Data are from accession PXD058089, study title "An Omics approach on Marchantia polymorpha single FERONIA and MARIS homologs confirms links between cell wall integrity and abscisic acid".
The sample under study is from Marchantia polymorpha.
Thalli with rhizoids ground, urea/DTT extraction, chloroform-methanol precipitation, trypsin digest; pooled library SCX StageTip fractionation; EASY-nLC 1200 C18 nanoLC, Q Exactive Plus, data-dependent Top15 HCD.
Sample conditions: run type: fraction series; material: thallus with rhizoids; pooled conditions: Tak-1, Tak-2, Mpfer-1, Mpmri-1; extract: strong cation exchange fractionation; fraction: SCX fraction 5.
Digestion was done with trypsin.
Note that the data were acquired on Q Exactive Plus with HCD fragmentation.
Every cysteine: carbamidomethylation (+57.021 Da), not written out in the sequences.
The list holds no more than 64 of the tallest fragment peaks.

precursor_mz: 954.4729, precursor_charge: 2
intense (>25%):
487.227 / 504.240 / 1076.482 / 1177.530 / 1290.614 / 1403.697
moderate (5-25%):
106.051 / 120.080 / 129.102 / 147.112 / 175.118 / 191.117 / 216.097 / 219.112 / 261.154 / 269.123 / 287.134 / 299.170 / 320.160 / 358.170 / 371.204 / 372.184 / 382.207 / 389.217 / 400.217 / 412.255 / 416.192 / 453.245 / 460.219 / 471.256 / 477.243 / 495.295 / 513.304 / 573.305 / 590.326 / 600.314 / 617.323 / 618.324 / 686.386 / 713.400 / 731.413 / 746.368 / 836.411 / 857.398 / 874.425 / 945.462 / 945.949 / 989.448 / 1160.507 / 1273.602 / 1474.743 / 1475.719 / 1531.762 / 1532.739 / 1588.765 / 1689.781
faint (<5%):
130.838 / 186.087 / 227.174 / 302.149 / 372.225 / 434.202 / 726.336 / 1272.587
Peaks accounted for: 1177.530 (y10); 1290.614 (y11); 1076.482 (y9); 1403.697 (y12); 504.240 (y4); 487.227 (b6-H2O); 120.080 (immonium F); 600.314 (b7-H2O); 219.112 (b2); 618.324 (b7); 874.425 (y7); 989.448 (y8); 287.134 (ATGG internal); 191.117 (a2); 617.323 (y5); 261.154 (y2); 389.217 (y3); 147.112 (y1); 590.326 (a7); 746.368 (y6); 713.400 (b8-H2O); 857.398 (y7-NH3); 416.192 (b5-H2O); 129.102 (y1-H2O); 1531.762 (y14); 372.184 (y3-NH3); 731.413 (b8); 299.170 (GGAL internal); 945.949 (prec-NH3 2+); 1588.765 (y15); 320.160 (b3); 945.462 (prec-H2O 2+); 1273.602 (b13-H2O); 1474.743 (y13); 1160.507 (y10-NH3); 216.097 (TGG internal); 371.204 (y3-H2O); 836.411 (y16-H2O 2+); 434.202 (b5); 227.174 (LL internal); 302.149 (b3-H2O); 186.087 (GGA internal)
Best hit: FATGGALLTSDQELDQNK - 99%
PTMs: none
Molecular formula: C81H130N22O31
Intensity explained: 81%
From protein: peroxidase (AXG93_1847s1510, A0A176VIS0)
Position in protein: 391-408
Neutral mass: 1906.931 Da
Termini: one end was not made by the enzyme
Stretches of unproven order: F1-A2